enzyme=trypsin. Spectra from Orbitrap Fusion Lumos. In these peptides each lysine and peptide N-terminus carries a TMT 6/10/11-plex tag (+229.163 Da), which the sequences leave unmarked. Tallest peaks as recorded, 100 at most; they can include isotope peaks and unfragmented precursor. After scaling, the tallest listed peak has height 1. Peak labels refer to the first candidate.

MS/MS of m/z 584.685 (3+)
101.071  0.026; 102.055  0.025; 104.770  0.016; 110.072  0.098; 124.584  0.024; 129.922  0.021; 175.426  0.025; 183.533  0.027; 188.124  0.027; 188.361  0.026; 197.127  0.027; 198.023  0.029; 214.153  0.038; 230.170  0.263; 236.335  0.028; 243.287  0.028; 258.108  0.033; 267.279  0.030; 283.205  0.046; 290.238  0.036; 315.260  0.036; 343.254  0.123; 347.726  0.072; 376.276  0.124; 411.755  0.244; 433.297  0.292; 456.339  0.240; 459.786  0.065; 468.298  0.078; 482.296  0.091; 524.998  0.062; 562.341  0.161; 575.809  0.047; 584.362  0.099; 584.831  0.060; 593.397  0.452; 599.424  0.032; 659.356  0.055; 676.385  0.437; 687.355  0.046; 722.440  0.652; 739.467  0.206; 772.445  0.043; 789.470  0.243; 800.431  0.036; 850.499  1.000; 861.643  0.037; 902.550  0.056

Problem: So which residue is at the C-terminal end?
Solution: Lysine, written K.

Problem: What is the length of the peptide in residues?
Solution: The peptide is 11 residues long.

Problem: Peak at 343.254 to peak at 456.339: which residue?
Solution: The spacing comes out at 113.085. That corresponds to leucine or isoleucine (L/I), residue mass 113.084.

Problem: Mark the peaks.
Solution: 101.07 -> imm. Q | 102.06 -> imm. E | 110.07 -> imm. H | 230.17 -> tag ion | 258.11 -> internal-EQ | 315.26 -> a1 | 343.25 -> b1 | 376.28 -> y1 | 433.30 -> y2 | 456.34 -> b2 | 482.30 -> b6++ | 562.34 -> y3 | 593.40 -> b3 | 659.36 -> y4-NH3 | 676.39 -> y4 | 722.44 -> b4 | 772.45 -> y5-NH3 | 789.47 -> y5 | 850.50 -> b5 | 902.55 -> y6

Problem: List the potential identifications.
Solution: LLHEQIINEGK
Assignment confidence: 99%
Other candidates: n/a

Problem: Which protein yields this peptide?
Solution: Transmembrane channel-like protein (TMC5, A0A8C0Q0G1), residues 928 to 938.

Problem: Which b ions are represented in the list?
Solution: b1, b2, b3, b4, b5 and b6.

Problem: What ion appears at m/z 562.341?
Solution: m/z 562.341 is due to y3, that is, the last 3 residues (EGK), charge 1+.